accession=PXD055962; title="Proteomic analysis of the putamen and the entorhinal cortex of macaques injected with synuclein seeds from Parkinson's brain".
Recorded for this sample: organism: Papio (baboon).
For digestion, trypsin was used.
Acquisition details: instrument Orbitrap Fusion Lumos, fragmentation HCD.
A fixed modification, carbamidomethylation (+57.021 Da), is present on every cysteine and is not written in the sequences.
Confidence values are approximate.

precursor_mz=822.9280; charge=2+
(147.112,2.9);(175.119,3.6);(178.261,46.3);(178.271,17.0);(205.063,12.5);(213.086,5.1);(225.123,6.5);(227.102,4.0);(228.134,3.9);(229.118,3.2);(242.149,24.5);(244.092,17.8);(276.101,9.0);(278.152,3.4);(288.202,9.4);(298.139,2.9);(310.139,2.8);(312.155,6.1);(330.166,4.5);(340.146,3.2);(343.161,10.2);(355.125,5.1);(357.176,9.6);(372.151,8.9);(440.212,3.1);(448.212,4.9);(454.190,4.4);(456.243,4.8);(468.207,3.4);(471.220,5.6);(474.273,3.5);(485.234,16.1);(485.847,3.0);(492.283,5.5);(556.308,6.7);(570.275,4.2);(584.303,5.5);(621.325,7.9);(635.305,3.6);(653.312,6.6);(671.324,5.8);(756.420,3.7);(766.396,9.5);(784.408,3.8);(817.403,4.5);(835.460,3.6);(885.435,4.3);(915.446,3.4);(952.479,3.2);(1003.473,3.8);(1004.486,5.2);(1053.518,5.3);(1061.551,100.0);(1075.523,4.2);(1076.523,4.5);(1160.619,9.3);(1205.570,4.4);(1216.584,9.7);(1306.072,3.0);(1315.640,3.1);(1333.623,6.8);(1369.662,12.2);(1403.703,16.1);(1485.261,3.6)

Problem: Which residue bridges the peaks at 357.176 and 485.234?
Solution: Observed 128.058, residue mass 128.059, matched to glutamine (Q).

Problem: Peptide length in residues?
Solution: A total of 14 residues.

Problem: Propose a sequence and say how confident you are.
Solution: LQDQVPETIETLMK
Assignment confidence: 0.99

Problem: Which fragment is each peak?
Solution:
y1: 147.112
b2-NH3: 225.123
int. PE: 227.102
int. QV: 228.134
b2: 242.149
int. QD: 244.092
y2: 278.152
b3-NH3: 340.146
int. DQV: 343.161
b3: 357.176
int. QDQ: 372.151
int. DQVP: 440.212
b4-NH3: 468.207
int. QDQV: 471.220
y4-H2O: 474.273
b4: 485.234
y4: 492.283
a5: 556.308
int. PETIE: 570.275
b5: 584.303
y5: 621.325
int. PETIET: 671.324
y7: 835.460
y9: 1061.551
y10: 1160.619
y12: 1403.703
Likely also present: VETVYTYLLDGESR/2 at m/z 822.91, with y1 175.119, b2 229.118, b3 330.166, y4 448.212, y9 1053.518, y10 1216.584, y11 1315.640